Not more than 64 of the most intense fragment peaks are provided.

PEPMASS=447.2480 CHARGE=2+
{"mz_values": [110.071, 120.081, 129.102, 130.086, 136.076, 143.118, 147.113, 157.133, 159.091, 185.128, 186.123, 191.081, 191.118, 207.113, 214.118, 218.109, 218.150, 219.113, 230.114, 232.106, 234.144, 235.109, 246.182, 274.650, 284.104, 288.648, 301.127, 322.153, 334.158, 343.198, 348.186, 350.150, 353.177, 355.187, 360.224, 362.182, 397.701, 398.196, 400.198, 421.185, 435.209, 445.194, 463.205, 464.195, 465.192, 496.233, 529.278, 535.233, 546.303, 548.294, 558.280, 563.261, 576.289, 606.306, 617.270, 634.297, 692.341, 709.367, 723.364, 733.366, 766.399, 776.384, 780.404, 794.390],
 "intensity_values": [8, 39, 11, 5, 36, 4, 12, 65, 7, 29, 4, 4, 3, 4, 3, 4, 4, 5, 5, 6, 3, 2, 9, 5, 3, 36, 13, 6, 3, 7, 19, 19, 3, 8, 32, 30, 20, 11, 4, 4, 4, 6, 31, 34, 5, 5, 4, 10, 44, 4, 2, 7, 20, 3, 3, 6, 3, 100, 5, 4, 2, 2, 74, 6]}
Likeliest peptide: LAYWNVK [0.99]
Mods: none | Share of listed intensity explained: 63% | Bond coverage: 6 of 6 | Taxon: Akkermansia muciniphila | Neutral mass: 892.481 Da | Order taken from the database: none
Annotation: 709.367 y5; 780.404 y6; 157.133 a2; 546.303 y4; 136.076 immonium Y; 464.195 internal YWN; 360.224 y3; 185.128 b2; 350.150 internal YW; 301.127 internal WN; 147.113 y1; 129.102 y1-18; 535.233 internal AYWN; 246.182 y2; 355.187 y5^2+; 343.198 y3-17; 159.091 immonium W; 563.261 internal YWNV; 322.153 internal YW-28; 130.086 y1-17; 400.198 internal WNV; 529.278 y4-17; 186.123 internal NV-28; 207.113 internal AY-28; 421.185 internal AYW; 692.341 y5-17; 214.118 internal NV; 235.109 internal AY

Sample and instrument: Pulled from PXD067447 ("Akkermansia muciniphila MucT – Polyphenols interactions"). Species sampled: Akkermansia muciniphila ATCC BAA-835. Sample conditions: strain: MucT (ATCC BAA-835); material: cells; medium: basal medium; treatment: vehicle control; time: 12 h. Proteolytic enzyme: trypsin. Measured on Orbitrap Exploris 480 (HCD).